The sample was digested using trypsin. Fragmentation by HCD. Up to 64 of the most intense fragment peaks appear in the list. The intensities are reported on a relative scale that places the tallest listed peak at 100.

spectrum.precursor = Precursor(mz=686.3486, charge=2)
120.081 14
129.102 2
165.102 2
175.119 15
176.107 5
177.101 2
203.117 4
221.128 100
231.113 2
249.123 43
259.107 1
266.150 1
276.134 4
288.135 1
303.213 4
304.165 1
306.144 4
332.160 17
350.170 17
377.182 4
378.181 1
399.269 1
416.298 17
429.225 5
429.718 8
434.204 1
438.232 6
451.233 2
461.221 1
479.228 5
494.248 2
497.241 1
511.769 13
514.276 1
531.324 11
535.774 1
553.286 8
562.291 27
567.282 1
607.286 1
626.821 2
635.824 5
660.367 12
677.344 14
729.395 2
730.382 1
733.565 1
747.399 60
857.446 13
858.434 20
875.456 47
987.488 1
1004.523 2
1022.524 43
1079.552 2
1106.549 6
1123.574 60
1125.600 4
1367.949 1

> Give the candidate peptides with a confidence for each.
  TFTFQSEDLKR | 99%

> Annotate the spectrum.
120.081: F immonium
175.119: y1+
221.128: a2+
231.113: b2-H2O+
249.123: b2+
276.134: internal FQ
303.213: y2+
332.160: b3-H2O+
350.170: b3+
377.182: internal TFQ
399.269: y3-NH3+
416.298: y3+
429.225: y7-H2O++
429.718: y7-NH3++
438.232: y7++
479.228: b4-H2O+
497.241: b4+
511.769: y8++
531.324: y4+
553.286: y9-H2O++
562.291: y9++
607.286: b5-H2O+
626.821: y10-H2O++
635.824: y10++
660.367: y5+
677.344: precursor-H2O++
729.395: y6-H2O+
747.399: y6+
857.446: y7-H2O+
858.434: y7-NH3+
875.456: y7+
1004.523: y8-H2O+
1022.524: y8+
1106.549: y9-NH3+
1123.574: y9+

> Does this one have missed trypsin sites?
The missed-cleavage count is 1, with no cut after K10.